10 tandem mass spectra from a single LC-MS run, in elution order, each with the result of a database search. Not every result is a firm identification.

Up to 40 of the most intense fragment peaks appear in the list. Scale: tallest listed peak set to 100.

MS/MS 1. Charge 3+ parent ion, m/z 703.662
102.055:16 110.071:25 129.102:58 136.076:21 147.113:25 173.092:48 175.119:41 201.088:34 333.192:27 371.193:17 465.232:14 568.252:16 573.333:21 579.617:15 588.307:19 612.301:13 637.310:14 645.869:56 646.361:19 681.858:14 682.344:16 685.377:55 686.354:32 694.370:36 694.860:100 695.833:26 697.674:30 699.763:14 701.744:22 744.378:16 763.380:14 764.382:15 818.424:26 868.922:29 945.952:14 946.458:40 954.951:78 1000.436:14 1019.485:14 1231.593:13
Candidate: AEGDLREN(deam)GGYQDAKEVEK - 0.85
Modifications: deamidation on N8; Theoretical neutral mass: 2107.9658 Da; Intensity explained: 36%; Backbone bonds with an ion: 7 of 18; Neutral mass: 2107.964 Da
Explained peaks:
| m/z | ion |
|---|---|
| 102.055 | imm. E |
| 129.102 | y1-H2O |
| 136.076 | imm. Y |
| 147.113 | y1 |
| 173.092 | a2 |
| 201.088 | b2 |
| 465.232 | y8-NH3^2+ |
| 612.301 | y11^2+ |
| 818.424 | y7 |
| 868.922 | y15^2+ |
| 945.952 | y17-H2O^2+ |
| 954.951 | y17^2+ |
| 1000.436 | b10 |
| 1019.485 | y18^2+ |

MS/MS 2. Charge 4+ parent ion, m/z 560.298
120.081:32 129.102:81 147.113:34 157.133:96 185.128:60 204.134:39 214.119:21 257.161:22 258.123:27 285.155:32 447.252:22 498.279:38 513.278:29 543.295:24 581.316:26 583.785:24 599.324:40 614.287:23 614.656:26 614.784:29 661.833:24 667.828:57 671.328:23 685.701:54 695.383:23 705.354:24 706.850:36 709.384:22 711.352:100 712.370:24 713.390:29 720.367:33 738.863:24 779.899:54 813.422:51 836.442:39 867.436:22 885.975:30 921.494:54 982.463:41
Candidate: ARGEVISIALANTGQHQDTGAK as its M+1 isotope - 0.50; alternatively ARGEVISIALAN(deam)TGQHQDTGAK - 0.05
Neutral mass: 2237.163 Da (M+1 peak)
Explained peaks, taking the likeliest candidate:
| m/z | ion |
|---|---|
| 129.102 | y1-H2O |
| 147.113 | y1 |
| 257.161 | y3-H2O |
| 513.278 | b5 |
| 614.287 | y12^2+ |
| 614.784 | y12^2+ M+1 |
| 661.833 | y13-H2O^2+ |
| 695.383 | b7-H2O |
| 713.390 | b7 |

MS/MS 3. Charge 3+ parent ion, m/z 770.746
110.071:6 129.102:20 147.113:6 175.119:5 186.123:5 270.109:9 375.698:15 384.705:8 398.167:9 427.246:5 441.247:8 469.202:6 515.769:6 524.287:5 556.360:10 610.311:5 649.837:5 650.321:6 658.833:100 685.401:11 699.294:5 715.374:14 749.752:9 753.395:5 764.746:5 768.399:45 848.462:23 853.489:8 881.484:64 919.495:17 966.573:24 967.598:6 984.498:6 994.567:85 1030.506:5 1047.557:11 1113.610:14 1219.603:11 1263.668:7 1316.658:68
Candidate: RELGPGTGLLPGDQAYEGRPVK - 0.99
Modifications: none; Theoretical neutral mass: 2309.2128 Da; Intensity explained: 90%; Backbone bonds with an ion: 11 of 21; Neutral mass: 2309.216 Da
Explained peaks:
| m/z | ion |
|---|---|
| 129.102 | y1-H2O |
| 147.113 | y1 |
| 270.109 | int PGD |
| 375.698 | b8-H2O^2+ |
| 384.705 | b8^2+ |
| 398.167 | int PGDQ |
| 441.247 | b9^2+ |
| 469.202 | int PGDQA |
| 515.769 | y9-NH3^2+ |
| 524.287 | y9^2+ |
| 556.360 | y5 |
| 610.311 | y11^2+ |
| 650.321 | y12-NH3^2+ |
| 658.833 | y12^2+ |
| 685.401 | y6 |
| 715.374 | y13^2+ |
| 764.746 | precursor-H2O^3+ |
| 768.399 | b8 |
| 848.462 | y7 |
| 853.489 | a9 |
| 881.484 | b9 |
| 919.495 | y8 |
| 966.573 | a10 |
| 984.498 | b19^2+ |
| 994.567 | b10 |
| 1047.557 | y9 |
| 1219.603 | y11 |
| 1263.668 | b13 |
| 1316.658 | y12 |

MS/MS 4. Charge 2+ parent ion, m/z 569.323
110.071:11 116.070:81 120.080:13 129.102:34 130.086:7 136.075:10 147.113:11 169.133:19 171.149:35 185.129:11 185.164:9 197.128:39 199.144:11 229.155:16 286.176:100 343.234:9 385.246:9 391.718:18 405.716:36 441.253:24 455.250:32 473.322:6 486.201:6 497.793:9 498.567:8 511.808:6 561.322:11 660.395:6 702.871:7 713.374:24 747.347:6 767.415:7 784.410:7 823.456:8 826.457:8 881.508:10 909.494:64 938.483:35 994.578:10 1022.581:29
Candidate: VVDYVATELK as its M+1 isotope - 0.75
Neutral mass: 1136.631 Da (M+1 peak)
Explained peaks:
| m/z | ion |
|---|---|
| 129.102 | y1-H2O |
| 130.086 | y1-NH3 |
| 136.075 | imm. Y |
| 147.113 | y1 |
| 171.149 | a2 |
| 199.144 | b2 |
| 286.176 | a3 |
| 561.322 | y5 |
| 660.395 | y6 |
| 823.456 | y7 |
| 938.483 | y8 |

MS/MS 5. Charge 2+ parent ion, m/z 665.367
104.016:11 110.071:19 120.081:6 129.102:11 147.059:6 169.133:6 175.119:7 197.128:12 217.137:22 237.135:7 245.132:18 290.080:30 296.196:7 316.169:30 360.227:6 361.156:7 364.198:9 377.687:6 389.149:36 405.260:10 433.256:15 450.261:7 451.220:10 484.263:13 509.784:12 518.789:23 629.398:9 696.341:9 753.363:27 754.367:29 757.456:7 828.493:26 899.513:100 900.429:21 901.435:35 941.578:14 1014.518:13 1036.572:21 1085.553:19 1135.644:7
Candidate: C(pam)DVIAQGIVAAAK - 0.70
Neutral mass: 1328.719 Da
Explained peaks:
| m/z | ion |
|---|---|
| 129.102 | y1-H2O |
| 147.059 | a1 |
| 290.080 | b2 |
| 360.227 | y4 |
| 361.156 | a3 |
| 389.149 | b3 |
| 629.398 | y7 |
| 757.456 | y8 |
| 828.493 | y9 |
| 941.578 | y10 |

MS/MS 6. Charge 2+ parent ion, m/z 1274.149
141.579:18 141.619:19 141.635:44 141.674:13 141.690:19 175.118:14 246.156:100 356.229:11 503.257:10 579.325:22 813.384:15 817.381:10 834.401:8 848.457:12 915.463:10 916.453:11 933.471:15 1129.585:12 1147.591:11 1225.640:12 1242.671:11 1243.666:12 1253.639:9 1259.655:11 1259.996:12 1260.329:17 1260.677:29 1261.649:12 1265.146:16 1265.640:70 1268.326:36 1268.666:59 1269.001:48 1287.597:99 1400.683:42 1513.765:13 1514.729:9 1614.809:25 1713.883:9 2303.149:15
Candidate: QKVEDYAVTILPAGGN(-nh3)DVDLYQR - 0.35
Neutral mass: 2546.283 Da
Explained peaks:
| m/z | ion |
|---|---|
| 175.118 | y1 |
| 356.229 | b3 |
| 579.325 | y4 |
| 817.381 | b7-NH3 |
| 834.401 | b7 |
| 915.463 | b8-H2O |
| 916.453 | b8-NH3 |
| 933.471 | b8 |
| 1129.585 | b10-H2O |
| 1147.591 | b10 |
| 1242.671 | b11-H2O |
| 1243.666 | b11-NH3 |
| 1260.677 | b11 |
| 1265.146 | precursor-H2O^2+ |
| 1265.640 | precursor-NH3^2+ |
| 1287.597 | y12 |
| 1400.683 | y13 |
| 1513.765 | y14 |
| 1614.809 | y15 |
| 1713.883 | y16 |

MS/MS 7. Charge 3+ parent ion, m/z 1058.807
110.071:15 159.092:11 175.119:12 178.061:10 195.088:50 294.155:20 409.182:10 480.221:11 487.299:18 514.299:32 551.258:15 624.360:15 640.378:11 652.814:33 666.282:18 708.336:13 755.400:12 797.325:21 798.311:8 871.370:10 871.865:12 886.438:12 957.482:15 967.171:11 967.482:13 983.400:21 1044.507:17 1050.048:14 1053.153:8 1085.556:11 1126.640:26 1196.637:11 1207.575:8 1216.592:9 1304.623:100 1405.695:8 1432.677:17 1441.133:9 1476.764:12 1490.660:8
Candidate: GHVDAADMWSSNNENLQPYSAMMHGLAAR as its M+1 isotope - 0.60; alternatively GHVDAADMWSSNN(deam)ENLQPYSAMMHGLAAR - 0.10; alternatively GHVDAADMWSSN(deam)NENLQPYSAMMHGLAAR - 0.10; alternatively GHVDAADMWSSNNEN(deam)LQPYSAMMHGLAAR - 0.05
Neutral mass: 3173.399 Da (M+1 peak)
Explained peaks, taking the likeliest candidate:
| m/z | ion |
|---|---|
| 110.071 | imm. H |
| 159.092 | imm. W |
| 175.119 | y1 |
| 195.088 | b2 |
| 294.155 | b3 |
| 409.182 | b4 |
| 480.221 | b5 |
| 487.299 | y5 |
| 551.258 | b6 |
| 624.360 | y6 |
| 652.814 | y12^2+ |
| 666.282 | b7 |
| 708.336 | y13-NH3^2+ |
| 755.400 | y7 |
| 797.325 | b8 |
| 871.370 | b16^2+ |
| 871.865 | b16^2+ M+1 |
| 886.438 | y8 |
| 957.482 | y9 |
| 983.400 | b9 |
| 1044.507 | y10 |
| 1207.575 | y11 |
| 1304.623 | y12 |
| 1432.677 | y13 |

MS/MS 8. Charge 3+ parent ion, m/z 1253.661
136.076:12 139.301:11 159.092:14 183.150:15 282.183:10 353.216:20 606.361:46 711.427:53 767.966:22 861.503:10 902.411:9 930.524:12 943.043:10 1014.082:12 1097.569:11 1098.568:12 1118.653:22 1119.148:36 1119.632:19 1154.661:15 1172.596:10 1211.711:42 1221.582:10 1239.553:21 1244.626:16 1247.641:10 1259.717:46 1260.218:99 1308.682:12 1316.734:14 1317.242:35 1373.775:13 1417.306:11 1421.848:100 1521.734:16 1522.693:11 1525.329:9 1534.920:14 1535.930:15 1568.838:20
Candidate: LNGSSYSTDSLNPN(deam)APIAAYWLPLPLAGEKNTILR as its M+1 isotope - 0.60; alternatively LNGSSYSTDSLNPNAPIAAYWLPLPLAGEKNTILR as its M+2 isotope - 0.15; alternatively LNGSSYSTDSLN(deam)PNAPIAAYWLPLPLAGEKNTILR as its M+1 isotope - 0.10
Neutral mass: 3757.961 Da (M+1 peak)
Explained peaks, taking the likeliest candidate:
| m/z | ion |
|---|---|
| 136.076 | imm. Y |
| 159.092 | imm. W |
| 282.183 | int API |
| 606.361 | y11^2+ |
| 711.427 | y13^2+ |
| 767.966 | y14^2+ |
| 930.524 | y8 |
| 1118.653 | y20^2+ |
| 1119.148 | y20^2+ M+1 |
| 1211.711 | y11 |
| 1239.553 | b12 |
| 1247.641 | precursor-NH3^3+ |
| 1260.218 | y23^2+ |
| 1317.242 | y24^2+ |
| 1373.775 | y25^2+ |
| 1417.306 | y26^2+ |
| 1421.848 | y13 |
| 1522.693 | b15 |
| 1525.329 | y28^2+ |
| 1534.920 | y14 |
| 1535.930 | y14 M+1 |
| 1568.838 | y29^2+ |

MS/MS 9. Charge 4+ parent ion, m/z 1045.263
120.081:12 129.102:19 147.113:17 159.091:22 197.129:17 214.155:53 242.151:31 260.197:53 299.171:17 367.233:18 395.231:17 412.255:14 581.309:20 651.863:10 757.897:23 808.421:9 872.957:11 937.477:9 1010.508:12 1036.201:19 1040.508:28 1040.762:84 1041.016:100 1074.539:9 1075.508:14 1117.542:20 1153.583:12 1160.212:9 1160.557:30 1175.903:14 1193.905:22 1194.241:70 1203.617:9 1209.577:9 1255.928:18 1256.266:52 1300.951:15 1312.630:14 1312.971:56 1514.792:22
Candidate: QIGLWTEEDSPDRLMTGVEFEQTPDAELLDRVMDLK as its M+1 isotope - 0.90
Modifications: none; Theoretical neutral mass: 4176.0031 Da; Intensity explained: 82%; Backbone bonds with an ion: 11 of 35; Neutral mass: 4177.023 Da (M+1 peak)
Explained peaks:
| m/z | ion |
|---|---|
| 120.081 | imm. F |
| 129.102 | y1-H2O |
| 147.113 | y1 |
| 159.091 | imm. W |
| 214.155 | a2 |
| 242.151 | b2 |
| 260.197 | y2 |
| 299.171 | b3 |
| 395.231 | b4-NH3 |
| 412.255 | b4 |
| 581.309 | b5-NH3 |
| 651.863 | y11^2+ |
| 757.897 | y13^2+ |
| 808.421 | y14^2+ |
| 1010.508 | y17^2+ |
| 1040.508 | precursor-H2O^4+ |
| 1040.762 | precursor-NH3^4+ |
| 1041.016 | precursor-NH3^4+ M+1 |
| 1160.212 | y30^3+ |
| 1160.557 | y30^3+ M+1 |
| 1193.905 | y31^3+ |
| 1194.241 | y31^3+ M+1 |
| 1255.928 | y32^3+ |
| 1256.266 | y32^3+ M+1 |
| 1312.630 | y34^3+ |
| 1312.971 | y34^3+ M+1 |
| 1514.792 | y13 |

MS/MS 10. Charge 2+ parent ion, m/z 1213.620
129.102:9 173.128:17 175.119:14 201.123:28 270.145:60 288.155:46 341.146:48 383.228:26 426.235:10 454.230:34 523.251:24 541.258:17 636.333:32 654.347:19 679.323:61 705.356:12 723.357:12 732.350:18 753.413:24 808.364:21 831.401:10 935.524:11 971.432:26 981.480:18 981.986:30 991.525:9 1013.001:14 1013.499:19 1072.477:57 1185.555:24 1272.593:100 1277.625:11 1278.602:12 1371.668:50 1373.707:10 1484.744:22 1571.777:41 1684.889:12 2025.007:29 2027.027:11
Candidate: SLSIPDQLSLVSLTYEPFMER as its M+1 isotope - 0.99
Modifications: none; Theoretical neutral mass: 2424.2247 Da; Intensity explained: 74%; Backbone bonds with an ion: 13 of 20; Neutral mass: 2425.225 Da (M+1 peak)
Explained peaks:
| m/z | ion |
|---|---|
| 173.128 | a2 |
| 175.119 | y1 |
| 201.123 | b2 |
| 270.145 | b3-H2O |
| 288.155 | b3 |
| 341.146 | int PDQ |
| 383.228 | b4-H2O |
| 454.230 | int IPDQ |
| 541.258 | int PDQLS |
| 654.347 | int PDQLSL |
| 679.323 | y5 |
| 808.364 | y6 |
| 971.432 | y7 |
| 1013.001 | y17^2+ |
| 1013.499 | y17^2+ M+1 |
| 1072.477 | y8 |
| 1185.555 | y9 |
| 1272.593 | y10 |
| 1371.668 | y11 |
| 1484.744 | y12 |
| 1571.777 | y13 |
| 2025.007 | y17 |

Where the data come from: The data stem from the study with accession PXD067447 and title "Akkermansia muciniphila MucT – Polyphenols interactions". Sample organism: Akkermansia muciniphila ATCC BAA-835. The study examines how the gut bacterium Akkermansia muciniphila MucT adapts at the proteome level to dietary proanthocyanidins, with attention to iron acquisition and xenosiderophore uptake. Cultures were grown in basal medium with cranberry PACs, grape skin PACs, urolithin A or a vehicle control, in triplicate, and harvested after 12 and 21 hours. Conditions of this sample: strain: MucT (ATCC BAA-835); material: cells; medium: basal medium; treatment: vehicle control; time: 21 h. The peptides come from proteins digested with trypsin. How were the spectra acquired? On Orbitrap Exploris 480, using HCD.